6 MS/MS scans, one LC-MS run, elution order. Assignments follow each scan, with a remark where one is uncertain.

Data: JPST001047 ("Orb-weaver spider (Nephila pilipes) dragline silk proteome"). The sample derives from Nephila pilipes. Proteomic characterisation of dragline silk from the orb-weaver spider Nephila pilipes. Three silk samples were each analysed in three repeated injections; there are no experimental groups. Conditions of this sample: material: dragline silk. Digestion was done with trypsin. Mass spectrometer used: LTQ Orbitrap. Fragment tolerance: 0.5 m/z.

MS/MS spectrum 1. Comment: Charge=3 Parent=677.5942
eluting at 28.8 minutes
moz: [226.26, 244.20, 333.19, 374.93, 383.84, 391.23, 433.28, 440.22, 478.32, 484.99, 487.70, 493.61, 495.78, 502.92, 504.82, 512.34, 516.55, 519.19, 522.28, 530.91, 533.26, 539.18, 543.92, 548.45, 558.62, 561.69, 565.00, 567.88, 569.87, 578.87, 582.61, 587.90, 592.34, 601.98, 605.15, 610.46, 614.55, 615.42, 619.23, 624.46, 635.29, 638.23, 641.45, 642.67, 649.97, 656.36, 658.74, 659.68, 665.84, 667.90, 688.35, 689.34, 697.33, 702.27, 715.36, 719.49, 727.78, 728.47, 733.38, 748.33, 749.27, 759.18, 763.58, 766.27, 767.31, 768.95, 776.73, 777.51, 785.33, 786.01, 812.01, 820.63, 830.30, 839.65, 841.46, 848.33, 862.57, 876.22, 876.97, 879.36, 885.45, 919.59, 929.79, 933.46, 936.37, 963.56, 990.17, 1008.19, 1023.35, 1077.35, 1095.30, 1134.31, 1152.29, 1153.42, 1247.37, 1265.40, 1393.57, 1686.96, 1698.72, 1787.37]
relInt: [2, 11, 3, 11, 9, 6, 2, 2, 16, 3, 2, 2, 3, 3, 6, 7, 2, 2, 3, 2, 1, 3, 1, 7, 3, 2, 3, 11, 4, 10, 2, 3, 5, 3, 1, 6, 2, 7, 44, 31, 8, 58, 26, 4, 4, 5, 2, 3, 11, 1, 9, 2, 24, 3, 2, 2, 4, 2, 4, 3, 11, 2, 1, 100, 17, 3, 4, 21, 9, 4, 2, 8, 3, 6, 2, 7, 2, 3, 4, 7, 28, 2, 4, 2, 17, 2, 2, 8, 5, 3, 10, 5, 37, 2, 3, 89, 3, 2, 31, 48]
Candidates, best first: {"DSSGDC(cam)KIC(cam)C(cam)DNPNM(ox)NK": "leaning, 65%", "DSSGDC(cam)KIC(cam)C(cam)DNP(ox)NMNK": "doubtful, 10%", "something unlisted": "doubtful, 25%"}
Measured neutral mass: 2029.761 Da
Peak identities for the first candidate: y4 (522.28), y5 (619.23), y6 (733.38), y7 (848.33), y8 (1008.19), y8^2+ (504.82), y10^2+ (641.45), y12^2+ (785.33), b9 (1023.35), b9^2+ (512.34), b10^2+ (592.34), b11^2+ (649.97), y2-NH3 (244.20), y3-NH3 (391.23), y7-H2O (830.30)

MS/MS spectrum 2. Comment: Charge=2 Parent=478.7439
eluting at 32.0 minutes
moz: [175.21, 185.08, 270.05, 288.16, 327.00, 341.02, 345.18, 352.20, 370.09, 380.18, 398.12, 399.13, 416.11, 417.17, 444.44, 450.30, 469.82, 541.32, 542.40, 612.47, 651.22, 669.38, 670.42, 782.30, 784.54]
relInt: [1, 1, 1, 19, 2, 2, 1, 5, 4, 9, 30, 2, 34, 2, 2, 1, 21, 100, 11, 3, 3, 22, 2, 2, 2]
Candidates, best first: {"GN(deam)DGAPGVIR": "confident, 98%"}
Monoisotopic mass: 955.4723 Da | Cleavages seen: 4 of 9 | Measured neutral mass: 955.473 Da
Peak identities: y1 (175.21), y4 (444.44), y5 (541.32), y6 (612.47), b4 (345.18), b5 (416.11), b9 (782.30), b5-H2O (398.12), b8-H2O (651.22), b3 or y2 (288.16), b8 or y7 (669.38), parent-H2O^2+ (469.82), b5 isotope (417.17), y5 isotope (542.40)

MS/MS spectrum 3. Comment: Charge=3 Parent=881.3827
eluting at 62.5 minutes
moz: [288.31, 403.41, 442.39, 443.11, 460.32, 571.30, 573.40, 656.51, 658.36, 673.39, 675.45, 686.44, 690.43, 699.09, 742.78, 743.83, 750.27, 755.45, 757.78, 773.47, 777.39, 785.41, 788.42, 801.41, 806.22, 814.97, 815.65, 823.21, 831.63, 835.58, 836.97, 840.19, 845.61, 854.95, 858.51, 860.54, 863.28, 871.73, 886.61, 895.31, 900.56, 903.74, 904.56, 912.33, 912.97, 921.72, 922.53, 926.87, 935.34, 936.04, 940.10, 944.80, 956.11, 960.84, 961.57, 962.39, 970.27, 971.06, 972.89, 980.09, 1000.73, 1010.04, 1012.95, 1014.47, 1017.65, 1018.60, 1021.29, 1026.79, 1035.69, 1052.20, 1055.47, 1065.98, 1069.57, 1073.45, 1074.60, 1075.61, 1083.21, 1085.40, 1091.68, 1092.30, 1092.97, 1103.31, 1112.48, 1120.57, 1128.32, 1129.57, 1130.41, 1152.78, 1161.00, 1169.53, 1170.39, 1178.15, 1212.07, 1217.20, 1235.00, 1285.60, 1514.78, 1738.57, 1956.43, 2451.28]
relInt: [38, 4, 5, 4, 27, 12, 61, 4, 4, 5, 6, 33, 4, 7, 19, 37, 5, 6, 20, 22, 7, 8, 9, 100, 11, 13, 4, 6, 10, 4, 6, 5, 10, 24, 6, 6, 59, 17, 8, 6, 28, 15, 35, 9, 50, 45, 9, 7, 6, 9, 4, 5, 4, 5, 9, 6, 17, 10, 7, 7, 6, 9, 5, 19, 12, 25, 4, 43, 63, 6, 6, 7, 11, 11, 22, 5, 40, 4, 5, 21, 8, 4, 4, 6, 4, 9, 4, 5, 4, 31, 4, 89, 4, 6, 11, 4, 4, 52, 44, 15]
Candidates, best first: {"GRDNQSDN(-nh3)GQDDNDNNVDILGDLR": "leaning, 65%", "GRDNQSDNGQ(-nh3)DDNDNNVDILGDLR": "doubtful, 5%", "something unlisted": "doubtful, 30%"}
Measured neutral mass: 2641.126 Da
Peak identities for the first candidate: y2 (288.31), y3 (403.41), y4 (460.32), y5 (573.40), y6 (686.44), y7 (801.41), y8 (900.56), y9 (1014.47), y15^2+ (858.51), y17^2+ (935.34), b4 (443.11), b5 (571.30), b6 (658.36), b7 (773.47), b10 (1055.47), b12 (1285.60), b14^2+ (757.78), b15^2+ (814.97), b16^2+ (871.73), b17^2+ (921.72), b19^2+ (1035.69), b21^2+ (1120.57), b22^2+ (1178.15), b23^2+ (1235.00), y14-H2O^2+ (785.41), y20-H2O^2+ (1091.68), b7-H2O (755.45), b17-H2O^2+ (912.33), b20-H2O^2+ (1083.21), b15-H2O^2+ or b15-NH3^2+ (806.22), b18-H2O^2+ or b18-NH3^2+ (970.27), b20^2+ or y20-NH3^2+ (1092.30)

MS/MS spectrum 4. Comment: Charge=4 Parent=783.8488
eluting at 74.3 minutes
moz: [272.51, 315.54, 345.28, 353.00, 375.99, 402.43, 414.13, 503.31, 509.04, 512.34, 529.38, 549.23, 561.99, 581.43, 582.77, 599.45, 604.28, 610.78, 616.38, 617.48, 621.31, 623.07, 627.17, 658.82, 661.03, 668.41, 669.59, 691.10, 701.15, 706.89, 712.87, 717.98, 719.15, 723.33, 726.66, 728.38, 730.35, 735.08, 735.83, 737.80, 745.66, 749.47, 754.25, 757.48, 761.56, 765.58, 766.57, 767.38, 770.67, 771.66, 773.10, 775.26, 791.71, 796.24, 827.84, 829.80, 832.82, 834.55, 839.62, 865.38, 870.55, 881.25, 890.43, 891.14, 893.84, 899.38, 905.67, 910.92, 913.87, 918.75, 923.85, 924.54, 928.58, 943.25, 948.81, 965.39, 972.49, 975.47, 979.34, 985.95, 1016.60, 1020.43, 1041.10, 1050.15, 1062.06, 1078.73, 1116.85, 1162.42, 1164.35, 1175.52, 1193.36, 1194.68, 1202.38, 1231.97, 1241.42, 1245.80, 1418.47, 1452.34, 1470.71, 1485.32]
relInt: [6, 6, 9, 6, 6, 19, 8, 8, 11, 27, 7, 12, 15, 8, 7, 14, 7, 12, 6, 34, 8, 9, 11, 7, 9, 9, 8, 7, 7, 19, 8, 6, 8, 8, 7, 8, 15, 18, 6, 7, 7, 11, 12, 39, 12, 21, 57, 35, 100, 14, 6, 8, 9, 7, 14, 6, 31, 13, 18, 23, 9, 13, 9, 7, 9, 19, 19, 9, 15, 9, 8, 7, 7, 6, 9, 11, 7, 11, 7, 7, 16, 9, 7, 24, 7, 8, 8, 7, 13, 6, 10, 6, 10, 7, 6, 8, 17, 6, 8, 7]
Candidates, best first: {"GFN(deam)GGGLNM(ox)GGFDNGGLNTDGFN(deam)GGGLNTGGLR": "leaning, 80%", "something unlisted": "doubtful, 20%"}
Measured neutral mass: 3131.366 Da
Peak identities: y3 (345.28), y4 (402.43), y5 (503.31), y6 (617.48), y7 (730.35), y11 (1016.60), y11^2+ (509.04), y14^2+ (668.41), y17^2+ (832.82), b7 (604.28), b9 (865.38), b11 (979.34), b13 (1241.42), b19^2+ (899.38), b26^2+ (1202.38), y6-H2O (599.45), b19-H2O^2+ (890.43), b22-H2O^2+ (1050.15), b32-H2O^2+ (1470.71)

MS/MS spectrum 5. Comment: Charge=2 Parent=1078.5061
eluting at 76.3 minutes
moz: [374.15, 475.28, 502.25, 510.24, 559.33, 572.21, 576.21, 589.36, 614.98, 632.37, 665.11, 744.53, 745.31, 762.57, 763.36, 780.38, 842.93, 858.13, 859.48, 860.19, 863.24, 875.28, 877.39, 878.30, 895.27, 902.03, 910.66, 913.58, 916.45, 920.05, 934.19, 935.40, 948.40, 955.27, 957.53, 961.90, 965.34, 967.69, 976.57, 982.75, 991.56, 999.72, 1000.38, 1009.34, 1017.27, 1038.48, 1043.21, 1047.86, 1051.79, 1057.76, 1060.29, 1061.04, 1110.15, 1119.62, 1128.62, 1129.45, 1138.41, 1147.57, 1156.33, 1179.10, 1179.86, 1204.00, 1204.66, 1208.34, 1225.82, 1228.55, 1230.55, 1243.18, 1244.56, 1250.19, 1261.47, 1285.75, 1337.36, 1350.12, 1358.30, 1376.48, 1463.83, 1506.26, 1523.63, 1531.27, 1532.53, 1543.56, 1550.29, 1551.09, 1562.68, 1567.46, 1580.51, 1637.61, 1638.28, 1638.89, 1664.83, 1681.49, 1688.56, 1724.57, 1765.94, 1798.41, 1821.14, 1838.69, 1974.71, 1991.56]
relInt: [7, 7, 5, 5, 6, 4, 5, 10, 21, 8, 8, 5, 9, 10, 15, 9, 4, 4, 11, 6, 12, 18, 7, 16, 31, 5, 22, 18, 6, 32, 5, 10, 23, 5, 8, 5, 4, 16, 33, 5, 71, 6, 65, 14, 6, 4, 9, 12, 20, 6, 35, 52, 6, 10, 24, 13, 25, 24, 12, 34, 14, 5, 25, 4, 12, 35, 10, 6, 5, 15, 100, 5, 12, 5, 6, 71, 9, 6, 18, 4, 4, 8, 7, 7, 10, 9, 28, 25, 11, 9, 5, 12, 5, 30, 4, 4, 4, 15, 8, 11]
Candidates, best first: {"GFLNSGGFDGGFSN(-nh3)GGLNTGGLK": "leaning, 65%", "something unlisted": "doubtful, 35%"}
Measured neutral mass: 2154.998 Da
Peak identities: y4 (374.15), y5 (475.28), y6 (589.36), y11 (1000.38), y12 (1147.57), y13 (1204.66), y14 (1261.47), y15 (1376.48), y16 (1523.63), y16^2+ (762.57), y17 (1580.51), y18 (1637.61), y19 (1724.57), y19^2+ (863.24), y20 (1838.69), y20^2+ (920.05), y21^2+ (976.57), b6 (576.21), b8 (780.38), b9 (895.27), b11 (1009.34), b12 (1156.33), b17 (1567.46), b18 (1681.49), y6-NH3 (572.21), y14-NH3 (1244.56), y17-H2O (1562.68), b5-NH3 (502.25), b8-NH3 (763.36), b9-H2O (877.39), b9-NH3 (878.30), b10-H2O (934.19), b10-NH3 (935.40), b12-H2O (1138.41)

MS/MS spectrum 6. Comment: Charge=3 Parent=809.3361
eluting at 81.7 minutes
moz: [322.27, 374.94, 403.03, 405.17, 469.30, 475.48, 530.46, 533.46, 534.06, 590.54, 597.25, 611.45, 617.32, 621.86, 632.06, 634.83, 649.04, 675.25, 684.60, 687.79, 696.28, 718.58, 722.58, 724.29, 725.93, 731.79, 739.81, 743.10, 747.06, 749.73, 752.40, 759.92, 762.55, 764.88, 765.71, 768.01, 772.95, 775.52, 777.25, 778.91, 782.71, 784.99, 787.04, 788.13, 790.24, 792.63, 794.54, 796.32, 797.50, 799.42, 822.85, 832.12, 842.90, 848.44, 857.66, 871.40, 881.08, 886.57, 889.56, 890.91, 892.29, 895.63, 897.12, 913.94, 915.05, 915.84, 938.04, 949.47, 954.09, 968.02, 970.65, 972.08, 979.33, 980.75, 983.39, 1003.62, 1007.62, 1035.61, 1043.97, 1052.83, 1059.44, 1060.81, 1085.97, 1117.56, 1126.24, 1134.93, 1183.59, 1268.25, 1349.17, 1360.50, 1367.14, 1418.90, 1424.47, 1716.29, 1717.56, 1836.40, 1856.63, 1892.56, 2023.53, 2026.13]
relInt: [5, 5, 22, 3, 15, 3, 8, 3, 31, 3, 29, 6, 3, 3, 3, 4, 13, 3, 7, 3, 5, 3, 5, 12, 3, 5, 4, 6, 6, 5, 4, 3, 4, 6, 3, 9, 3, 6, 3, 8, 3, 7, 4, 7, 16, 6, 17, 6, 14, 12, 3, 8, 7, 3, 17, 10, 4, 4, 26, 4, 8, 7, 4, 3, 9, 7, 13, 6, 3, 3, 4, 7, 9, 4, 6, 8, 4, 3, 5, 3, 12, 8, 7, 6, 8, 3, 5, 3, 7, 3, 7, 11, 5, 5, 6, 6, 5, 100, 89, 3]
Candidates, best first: {"TN(-nh3)GFMDDQSSSDVSDFLQFM(ox)R": "leaning, 70%", "something unlisted": "doubtful, 30%"}
Measured neutral mass: 2424.986 Da
Peak identities: y2 (322.27), y3 (469.30), y4 (597.25), y6 (857.66), y8 (1059.44), y8^2+ (530.46), y11 (1360.50), y12^2+ (724.29), y13^2+ (768.01), y14^2+ (832.12), y15^2+ (889.56), y16 (1892.56), y17 (2023.53), y18^2+ (1085.97), b4 (403.03), b6 (649.04), b8 (892.29), b12 (1268.25), b12^2+ (634.83), b17^2+ (915.05), b19^2+ (1052.83), y16-H2O^2+ (938.04), y17-H2O^2+ (1003.62), b5 or b10^2+ (534.06), b9 or b18^2+ (979.33)